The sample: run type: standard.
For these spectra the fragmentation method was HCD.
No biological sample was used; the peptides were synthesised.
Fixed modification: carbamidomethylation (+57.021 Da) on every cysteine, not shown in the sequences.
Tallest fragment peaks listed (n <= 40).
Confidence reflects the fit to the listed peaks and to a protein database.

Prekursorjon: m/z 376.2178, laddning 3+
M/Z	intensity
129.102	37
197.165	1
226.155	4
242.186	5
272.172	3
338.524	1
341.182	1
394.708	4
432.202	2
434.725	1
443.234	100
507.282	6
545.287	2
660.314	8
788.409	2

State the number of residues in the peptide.
It contains 9 residues.

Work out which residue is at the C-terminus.
Arginine (R).

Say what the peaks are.
- internal-KP, 226.155
- b2, 242.186
- y2, 272.172
- y8^3, 338.524
- internal-PKD, 341.182
- y6^2, 394.708
- y3, 432.202
- y7-NH3^2, 434.725
- y7^2, 443.234
- y8^2, 507.282
- y4, 545.287
- y5, 660.314
- y6, 788.409

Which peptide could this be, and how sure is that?
LKPKDLCPR (high)